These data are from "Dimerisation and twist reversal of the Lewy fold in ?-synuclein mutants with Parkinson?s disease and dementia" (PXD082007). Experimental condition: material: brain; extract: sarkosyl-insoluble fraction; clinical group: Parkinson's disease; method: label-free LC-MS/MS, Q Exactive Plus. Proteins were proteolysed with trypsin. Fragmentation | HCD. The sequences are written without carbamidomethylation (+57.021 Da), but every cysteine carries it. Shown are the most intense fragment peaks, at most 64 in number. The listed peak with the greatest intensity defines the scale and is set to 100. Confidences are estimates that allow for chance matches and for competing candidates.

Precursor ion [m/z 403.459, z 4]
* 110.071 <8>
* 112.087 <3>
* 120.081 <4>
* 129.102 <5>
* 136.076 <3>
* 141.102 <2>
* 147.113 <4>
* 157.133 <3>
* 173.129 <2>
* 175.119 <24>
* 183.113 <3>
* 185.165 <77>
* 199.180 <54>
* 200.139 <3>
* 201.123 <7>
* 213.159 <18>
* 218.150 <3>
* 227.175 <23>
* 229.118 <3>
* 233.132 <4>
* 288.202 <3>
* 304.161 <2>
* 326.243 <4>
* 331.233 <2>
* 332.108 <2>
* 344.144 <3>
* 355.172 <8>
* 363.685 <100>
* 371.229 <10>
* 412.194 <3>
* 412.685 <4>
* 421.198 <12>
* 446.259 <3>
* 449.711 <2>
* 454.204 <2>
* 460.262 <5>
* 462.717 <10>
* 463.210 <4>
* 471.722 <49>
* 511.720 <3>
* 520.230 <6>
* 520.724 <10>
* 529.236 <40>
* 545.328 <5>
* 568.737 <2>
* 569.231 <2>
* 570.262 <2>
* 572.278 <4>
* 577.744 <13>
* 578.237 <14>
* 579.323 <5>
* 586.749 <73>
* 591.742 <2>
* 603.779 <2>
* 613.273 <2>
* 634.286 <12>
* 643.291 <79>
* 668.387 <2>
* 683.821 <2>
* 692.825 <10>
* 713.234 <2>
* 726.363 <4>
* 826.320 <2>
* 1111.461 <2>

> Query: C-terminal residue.
That is arginine (R).

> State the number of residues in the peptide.
It contains 13 residues.

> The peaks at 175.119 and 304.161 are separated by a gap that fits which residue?
Peak-to-peak difference 129.042; matches glutamate (E), residue mass 129.043.

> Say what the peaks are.
y1 +R: 175.119
y2 +E: 304.161
y3 +R: 460.262
y5 +HE: 726.363
y5++: 363.685
y6++ +N(+0.98): 421.198
y7++ +T: 471.722
y8++ +D: 529.236
y9++ +D: 586.749
y10++ +L: 643.291
y11++ +V: 692.825
b2 +IL: 227.175
b3 +V: 326.243
y4-NH3: 572.278
y5-NH3++: 355.172
y6-H2O++: 412.194
y6-NH3++: 412.685
y7-H2O++: 462.717
y7-NH3++: 463.210
y8-H2O++: 520.230
y8-NH3++: 520.724
y9-H2O++: 577.744
y9-NH3++: 578.237
y10-H2O++: 634.286
y11-H2O++: 683.821
a2: 199.180
LV-CO internal: 185.165
LD-CO internal: 201.123
LV internal: 213.159
LD internal: 229.118
DDT internal: 332.108
LDD internal: 344.144
immonium H: 110.071
immonium R-NH3: 112.087

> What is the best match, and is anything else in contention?
ILVLDDTN(+0.98)HERER
Assignment confidence: 99%

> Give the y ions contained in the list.
y1, y2, y3, y5, y6, y7, y8, y9, y10 and y11.

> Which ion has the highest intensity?
That's y5++ at m/z 363.685, in other words the last 5 residues (HERER), charge 2+.

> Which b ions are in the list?
b2 and b3.

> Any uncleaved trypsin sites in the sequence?
n = 1; after R11.